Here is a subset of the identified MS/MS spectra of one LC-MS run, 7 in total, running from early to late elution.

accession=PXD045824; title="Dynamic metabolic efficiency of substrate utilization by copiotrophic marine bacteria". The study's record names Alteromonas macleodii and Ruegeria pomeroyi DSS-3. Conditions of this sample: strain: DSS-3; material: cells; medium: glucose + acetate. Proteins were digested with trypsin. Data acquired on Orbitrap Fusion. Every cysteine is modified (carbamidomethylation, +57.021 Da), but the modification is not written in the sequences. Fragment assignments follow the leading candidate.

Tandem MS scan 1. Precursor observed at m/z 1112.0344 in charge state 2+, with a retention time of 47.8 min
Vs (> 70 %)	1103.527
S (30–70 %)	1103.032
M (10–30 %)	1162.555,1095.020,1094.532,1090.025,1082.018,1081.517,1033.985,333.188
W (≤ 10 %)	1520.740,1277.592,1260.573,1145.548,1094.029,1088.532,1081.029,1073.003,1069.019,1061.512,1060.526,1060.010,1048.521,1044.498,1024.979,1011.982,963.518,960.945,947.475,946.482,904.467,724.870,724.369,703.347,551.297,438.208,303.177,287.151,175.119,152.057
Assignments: 175.119 -> y1; 303.177 -> y3; 947.475 -> y10; 1048.521 -> y11; 1162.555 -> y12; 1277.592 -> y13; 1520.740 -> y15; 703.347 -> b6; 946.482 -> b8; 1061.512 -> b9; 960.945 -> b18++; 1024.979 -> b20++; 1145.548 -> y12-NH3; 1260.573 -> y13-NH3; 287.151 -> b2-NH3; 1044.498 -> b9-NH3; 1103.032 -> parent-H2O++; 1103.527 -> parent-NH3++
Sequence: FRAQAESRDNTPGGATFNGAR (high)
Mass error: -1.5 ppm; Share of listed intensity explained: 58%; Cleavages seen: 7 of 20; From protein: Outer membrane porin (SPO3430, Q5LMY2)

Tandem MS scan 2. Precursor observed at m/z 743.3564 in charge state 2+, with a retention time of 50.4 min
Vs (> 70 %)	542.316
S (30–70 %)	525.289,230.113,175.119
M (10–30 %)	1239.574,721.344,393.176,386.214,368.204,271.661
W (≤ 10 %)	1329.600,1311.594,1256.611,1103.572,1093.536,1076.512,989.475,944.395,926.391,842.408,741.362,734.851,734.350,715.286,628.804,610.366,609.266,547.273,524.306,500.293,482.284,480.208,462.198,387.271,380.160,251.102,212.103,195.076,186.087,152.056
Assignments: 175.119 -> y1; 542.316 -> y4; 1093.536 -> y9; 547.273 -> y9++; 1256.611 -> y10; 628.804 -> y10++; 230.113 -> b2; 393.176 -> b3; 480.208 -> b4; 944.395 -> b8; 1311.594 -> b11; 524.306 -> y4-H2O; 525.289 -> y4-NH3; 741.362 -> y6-NH3; 842.408 -> y7-NH3; 989.475 -> y8-NH3; 1076.512 -> y9-NH3; 1239.574 -> y10-NH3; 212.103 -> b2-H2O; 462.198 -> b4-H2O; 609.266 -> b5-H2O; 926.391 -> b8-H2O; 734.350 -> parent-H2O++; 734.851 -> parent-NH3++; 251.102 -> int YS; 368.204 -> int PNR
Sequence: TQYSFTTDPNRR (high)
Mass error: -1.7 ppm; Share of listed intensity explained: 78%; Cleavages seen: 5 of 11; From protein: Formate--tetrahydrofolate ligase (fhs1, Q5LNV0)

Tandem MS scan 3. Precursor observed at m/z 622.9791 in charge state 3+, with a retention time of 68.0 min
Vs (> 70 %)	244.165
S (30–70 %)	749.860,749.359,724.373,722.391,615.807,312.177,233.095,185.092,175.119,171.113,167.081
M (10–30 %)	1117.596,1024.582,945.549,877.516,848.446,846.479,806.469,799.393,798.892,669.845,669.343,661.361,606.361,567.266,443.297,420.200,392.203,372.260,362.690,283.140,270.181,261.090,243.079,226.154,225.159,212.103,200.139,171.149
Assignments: 244.165 -> y2; 372.260 -> y3; 443.297 -> y4; 606.361 -> y5; 806.469 -> y7; 877.516 -> y8; 1024.582 -> y9; 722.391 -> y13++; 261.090 -> b2; 226.154 -> y2-H2O; 243.079 -> b2-H2O; 233.095 -> a2; 283.140 -> int PNA; 420.200 -> int PNAH; 567.266 -> int PNAHF
Sequence: EMYPNAHFATVYAKPK (very high)
Mass error: +1.1 ppm; Share of listed intensity explained: 39%; Cleavages seen: 9 of 15; From protein: Xanthine-guanine phosphoribosyltransferase (gpt, Q5LRI5)
Probable co-eluting peptide: VAVVCGYGDVGKGSAASLR [z=3] - 171.113 -> b2; 175.119 -> y1; 270.181 -> b3; 661.361 -> y7; 846.479 -> y9; 945.549 -> y10; 1117.596 -> y12

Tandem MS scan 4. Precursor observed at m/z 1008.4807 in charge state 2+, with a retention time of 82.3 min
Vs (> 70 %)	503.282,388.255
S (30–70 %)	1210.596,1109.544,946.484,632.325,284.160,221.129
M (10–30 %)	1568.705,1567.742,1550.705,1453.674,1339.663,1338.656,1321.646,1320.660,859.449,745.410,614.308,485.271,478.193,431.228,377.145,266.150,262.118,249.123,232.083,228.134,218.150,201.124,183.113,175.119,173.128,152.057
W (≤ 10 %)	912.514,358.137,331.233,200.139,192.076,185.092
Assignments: 218.150 -> y2; 331.233 -> y3; 388.255 -> y4; 503.282 -> y5; 632.325 -> y6; 745.410 -> y7; 859.449 -> y8; 946.484 -> y9; 1109.544 -> y10; 1210.596 -> y11; 1338.656 -> y12; 1453.674 -> y13; 1567.742 -> y14; 201.124 -> b2; 200.139 -> y2-H2O; 485.271 -> y5-H2O; 614.308 -> y6-H2O; 1550.705 -> y14-NH3; 183.113 -> b2-H2O; 284.160 -> b3-H2O; 431.228 -> b4-H2O; 173.128 -> a2; 221.129 -> int TF-CO; 228.134 -> int NL; 249.123 -> int TF; 262.118 -> int FN; 358.137 -> int NDQ; 377.145 -> int FND; 478.193 -> int TFND; 1339.663 -> y12 iso1
Sequence: VTTFNDQTYSNLEDGLAK (very high)
Mass error: -0.8 ppm; Share of listed intensity explained: 84%; Cleavages seen: 14 of 17; From protein: Carboxyl-terminal protease family protein (SPO3812, Q5LLV9)

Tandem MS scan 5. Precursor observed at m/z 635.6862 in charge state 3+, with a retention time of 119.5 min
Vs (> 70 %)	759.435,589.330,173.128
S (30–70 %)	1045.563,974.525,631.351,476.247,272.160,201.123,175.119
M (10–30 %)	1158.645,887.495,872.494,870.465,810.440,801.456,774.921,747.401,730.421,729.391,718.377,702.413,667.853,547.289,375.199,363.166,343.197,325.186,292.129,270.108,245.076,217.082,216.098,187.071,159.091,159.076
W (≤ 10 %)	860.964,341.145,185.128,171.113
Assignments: 175.119 -> y1; 375.199 -> y3; 476.247 -> y4; 589.330 -> y5; 702.413 -> y6; 759.435 -> y7; 887.495 -> y8; 974.525 -> y9; 1045.563 -> y10; 1158.645 -> y11; 201.123 -> b2; 272.160 -> b3; 343.197 -> b4; 747.401 -> b7; 870.465 -> y8-NH3; 325.186 -> b4-H2O; 729.391 -> b7-H2O; 173.128 -> a2; 159.076 -> int AS; 171.113 -> int GL; 185.128 -> int LA; 216.098 -> int SQ; 292.129 -> int YQ; 363.166 -> int AYQ
Sequence: SLAAYQLLASQGLLTAER (very high)
Mass error: +0.0 ppm; Share of listed intensity explained: 75%; Cleavages seen: 13 of 17; From protein: Type I secretion outer membrane protein, TolC family (SPO1240, Q5LU19)

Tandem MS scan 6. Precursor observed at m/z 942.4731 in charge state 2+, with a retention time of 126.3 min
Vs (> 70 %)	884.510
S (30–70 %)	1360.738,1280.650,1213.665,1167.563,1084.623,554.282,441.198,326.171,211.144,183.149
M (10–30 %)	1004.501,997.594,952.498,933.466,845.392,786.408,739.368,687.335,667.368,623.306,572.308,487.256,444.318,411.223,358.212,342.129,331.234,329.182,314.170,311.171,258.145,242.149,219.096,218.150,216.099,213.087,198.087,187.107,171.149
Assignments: 219.096 -> y2; 572.308 -> b6; 687.335 -> b7; 786.408 -> b8; 933.466 -> b9; 1004.501 -> b10; 1167.563 -> b11; 1280.650 -> b12; 739.368 -> b14-H2O++
Sequence: LKSGGEDVFAYLQSVAAE (high)
Mass error: +0.2 ppm; Share of listed intensity explained: 20%; Cleavages seen: 8 of 17; From protein: Cytochrome c family protein (SPO0130, Q5LWT7)
Probable co-eluting peptide: VVDPLFESLPDEVIIAK [z=2] - 218.150 -> y2; 314.170 -> b3; 331.234 -> y3; 411.223 -> b4; 444.318 -> y4; 884.510 -> y8; 997.594 -> y9; 1084.623 -> y10; 1213.665 -> y11; 1360.738 -> y12

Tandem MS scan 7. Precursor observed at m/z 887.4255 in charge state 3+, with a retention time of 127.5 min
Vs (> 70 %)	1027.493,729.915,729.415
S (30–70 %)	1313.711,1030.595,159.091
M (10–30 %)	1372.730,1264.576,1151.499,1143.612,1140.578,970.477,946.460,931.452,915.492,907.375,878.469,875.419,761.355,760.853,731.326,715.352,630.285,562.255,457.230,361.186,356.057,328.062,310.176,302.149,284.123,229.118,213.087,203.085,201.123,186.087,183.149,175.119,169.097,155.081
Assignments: 310.176 -> y2; 970.477 -> y8; 1027.493 -> y9; 1140.578 -> y10; 907.375 -> b8; 1151.499 -> b10; 1264.576 -> b11; 760.853 -> b14++; 302.149 -> int GPF; 761.355 -> b14++ iso1
Sequence: FGVYDHMGPFLANALGSEETTLYK (high)
Mass error: -3.1 ppm; Share of listed intensity explained: 24%; Cleavages seen: 7 of 23; From protein: Penicillin-binding protein 1A (mrca, Q5LQA6)